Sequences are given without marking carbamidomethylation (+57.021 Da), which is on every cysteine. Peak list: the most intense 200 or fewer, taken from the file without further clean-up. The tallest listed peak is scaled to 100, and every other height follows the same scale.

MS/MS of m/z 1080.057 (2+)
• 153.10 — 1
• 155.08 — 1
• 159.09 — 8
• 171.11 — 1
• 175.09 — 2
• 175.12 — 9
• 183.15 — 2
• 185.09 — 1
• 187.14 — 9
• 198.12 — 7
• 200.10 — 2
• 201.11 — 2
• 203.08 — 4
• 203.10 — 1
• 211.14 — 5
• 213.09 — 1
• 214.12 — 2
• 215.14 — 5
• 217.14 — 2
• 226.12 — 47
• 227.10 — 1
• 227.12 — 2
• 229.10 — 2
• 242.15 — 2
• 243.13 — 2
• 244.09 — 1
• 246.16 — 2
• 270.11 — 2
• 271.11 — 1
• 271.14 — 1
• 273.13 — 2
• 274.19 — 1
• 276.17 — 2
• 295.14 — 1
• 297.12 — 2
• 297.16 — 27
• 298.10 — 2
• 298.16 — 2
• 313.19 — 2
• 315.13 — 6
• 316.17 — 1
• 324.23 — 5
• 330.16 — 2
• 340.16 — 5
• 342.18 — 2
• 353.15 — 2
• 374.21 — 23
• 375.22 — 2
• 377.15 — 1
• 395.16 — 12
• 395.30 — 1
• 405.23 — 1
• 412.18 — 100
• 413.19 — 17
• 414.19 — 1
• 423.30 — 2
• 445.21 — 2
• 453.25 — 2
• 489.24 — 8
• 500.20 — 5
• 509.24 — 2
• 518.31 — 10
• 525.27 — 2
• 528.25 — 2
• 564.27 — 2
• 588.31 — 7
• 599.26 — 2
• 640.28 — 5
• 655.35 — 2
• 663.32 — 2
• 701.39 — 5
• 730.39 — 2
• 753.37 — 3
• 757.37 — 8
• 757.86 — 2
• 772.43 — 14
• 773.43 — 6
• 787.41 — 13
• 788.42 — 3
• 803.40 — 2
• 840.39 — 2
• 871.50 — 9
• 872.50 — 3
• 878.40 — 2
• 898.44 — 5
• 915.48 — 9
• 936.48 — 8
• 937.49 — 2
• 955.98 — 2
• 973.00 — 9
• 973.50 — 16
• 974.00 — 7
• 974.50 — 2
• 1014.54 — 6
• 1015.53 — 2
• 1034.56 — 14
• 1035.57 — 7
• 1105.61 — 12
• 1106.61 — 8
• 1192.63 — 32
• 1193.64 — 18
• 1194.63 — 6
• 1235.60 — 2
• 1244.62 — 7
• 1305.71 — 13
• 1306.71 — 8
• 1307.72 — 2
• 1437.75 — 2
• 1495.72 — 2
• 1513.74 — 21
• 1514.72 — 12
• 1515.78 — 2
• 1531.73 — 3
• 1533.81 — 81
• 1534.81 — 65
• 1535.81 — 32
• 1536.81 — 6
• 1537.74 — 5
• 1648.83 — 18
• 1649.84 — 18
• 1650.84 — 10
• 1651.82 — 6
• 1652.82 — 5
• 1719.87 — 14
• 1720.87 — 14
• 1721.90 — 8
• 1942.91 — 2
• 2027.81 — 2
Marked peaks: 175.12: y1, 246.16: y2, 374.21: y3, 489.24: y4, 588.31: y5, 701.39: y6, 772.43: y7, 871.50: y8, 1034.56: y9, 1105.61: y10, 1192.63: y11, 1305.71: y12, 1533.81: y14, 1648.83: y15, 1719.87: y16, 973.00: y18++, 215.14: b2, 1515.78: y14-H2O, 915.48: y17-H2O++, 187.14: a2, 297.16: int PQA, 315.13: int QAD, 342.18: int PML, 412.18: int PQAD, 509.24: int PQADP, 640.28: int PQADPM, 663.32: int PMLSAY, 298.16: int PQA isotope, 375.22: y3 isotope, 413.19: int PQAD isotope, 414.19: int PQAD 2nd isotope, 773.43: y7 isotope, 973.50: y18++ isotope, 974.00: y18++ 2nd isotope, 974.50: y18++ 3rd isotope, 1035.57: y9 isotope, 1106.61: y10 isotope, 1193.64: y11 isotope, 1306.71: y12 isotope, 1307.72: y12 2nd isotope, 1534.81: y14 isotope, 1535.81: y14 2nd isotope, 1536.81: y14 3rd isotope, 1649.84: y15 isotope, 1650.84: y15 2nd isotope, 1720.87: y16 isotope
Hits:
* TLPQADPMLSAYVALVDQAR	confident
Modifications: none
Monoisotopic mass: 2158.1092 Da
Share of listed intensity explained: 67%
Bond coverage: 16 of 19
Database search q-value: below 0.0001
Neutral mass: 2158.099 Da
Likely also present: AMLEPILVQGIEPGGQLTTTTEVENWPGDTEVQGPDLMVR (4+, m/z 1081.04): 203.08: b2, 274.19: y2, 316.17: b3, 405.23: y3, 445.21: b4, 518.31: y4, 655.35: b6, 730.39: y6, 787.41: y7, 1014.54: y9, 1513.74: y14

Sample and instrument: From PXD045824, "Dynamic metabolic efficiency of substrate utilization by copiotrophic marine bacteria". The study's record names Alteromonas macleodii and Ruegeria pomeroyi DSS-3. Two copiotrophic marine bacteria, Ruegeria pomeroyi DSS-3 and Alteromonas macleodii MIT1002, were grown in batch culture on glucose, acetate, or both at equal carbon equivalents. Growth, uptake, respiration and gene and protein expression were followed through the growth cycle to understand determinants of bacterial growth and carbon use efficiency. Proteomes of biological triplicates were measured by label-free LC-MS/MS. The peptides come from proteins digested with trypsin. Instrument = Orbitrap Fusion.